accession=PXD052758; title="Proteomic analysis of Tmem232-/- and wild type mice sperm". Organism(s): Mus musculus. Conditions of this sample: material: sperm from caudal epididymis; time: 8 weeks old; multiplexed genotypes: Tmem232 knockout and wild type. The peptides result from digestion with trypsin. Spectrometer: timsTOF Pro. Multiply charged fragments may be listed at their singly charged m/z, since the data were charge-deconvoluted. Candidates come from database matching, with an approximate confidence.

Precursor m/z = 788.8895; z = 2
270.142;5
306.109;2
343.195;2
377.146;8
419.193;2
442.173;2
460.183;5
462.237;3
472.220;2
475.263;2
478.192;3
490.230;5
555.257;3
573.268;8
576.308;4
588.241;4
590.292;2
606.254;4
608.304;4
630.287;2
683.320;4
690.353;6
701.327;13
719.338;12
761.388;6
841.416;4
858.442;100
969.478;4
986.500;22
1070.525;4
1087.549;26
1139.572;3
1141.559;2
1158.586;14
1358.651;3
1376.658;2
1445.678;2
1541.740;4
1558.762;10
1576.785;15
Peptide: ISSMATQPANTQATR (confident)
PTMs: none | Molecular formula: C63H109N21O24S | Monoisotopic mass: 1575.7675 Da | Precursor mass error: -1.9 ppm | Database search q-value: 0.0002
Peak labels:
ion	m/z
y8	858.442
y10	1087.549
y9	986.500
y11	1158.586
b7-H2O	701.327
b7	719.338
b6-H2O	573.268
int(SSMA)	377.146
y7	761.388
y6	690.353
b3-H2O	270.142
b5	490.230
y5	576.308
y9-NH3	969.478
y8-NH3	841.416
y10-NH3	1070.525
a5	462.237
y13-H2O	1358.651
y13	1376.658
int(SSM)	306.109
y11-NH3	1141.559
b5-H2O	472.220
y4	475.263
y14-H2O	1445.678
b4	419.193